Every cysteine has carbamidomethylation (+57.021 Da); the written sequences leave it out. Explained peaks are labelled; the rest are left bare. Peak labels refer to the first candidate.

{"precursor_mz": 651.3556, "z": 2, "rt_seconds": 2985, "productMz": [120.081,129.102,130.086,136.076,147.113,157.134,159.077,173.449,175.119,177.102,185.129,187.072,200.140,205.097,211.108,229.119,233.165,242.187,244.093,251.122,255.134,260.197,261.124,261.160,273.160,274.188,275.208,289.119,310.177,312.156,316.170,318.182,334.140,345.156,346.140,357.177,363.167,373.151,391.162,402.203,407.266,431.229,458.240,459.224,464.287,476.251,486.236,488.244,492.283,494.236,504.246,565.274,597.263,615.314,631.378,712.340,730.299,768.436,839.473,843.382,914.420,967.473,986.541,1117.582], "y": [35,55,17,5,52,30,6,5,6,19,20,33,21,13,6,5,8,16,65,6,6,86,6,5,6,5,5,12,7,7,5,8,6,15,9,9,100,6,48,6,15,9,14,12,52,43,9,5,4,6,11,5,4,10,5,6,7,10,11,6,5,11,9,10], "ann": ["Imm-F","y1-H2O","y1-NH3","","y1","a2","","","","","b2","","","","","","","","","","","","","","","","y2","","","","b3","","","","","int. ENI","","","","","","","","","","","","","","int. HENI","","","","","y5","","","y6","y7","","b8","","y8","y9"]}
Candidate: AIMFAHENIKK
Confidence: 99%
Runners-up: none in contention
Elemental formula: C59H96N16O15S | Cleavages seen: 8 of 10 | Species: Fusobacterium nucleatum | Observed mass: 1300.697 Da

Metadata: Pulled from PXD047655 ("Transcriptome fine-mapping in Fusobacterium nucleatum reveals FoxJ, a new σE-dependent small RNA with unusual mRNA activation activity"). The sample is from Fusobacterium nucleatum subsp. nucleatum ATCC 23726. Sample conditions: strain: ATCC 23726; material: cells; genome: NZ_CP028109.1. Enzymatic digestion was performed using trypsin. Instrument and fragmentation method: Orbitrap Fusion, HCD.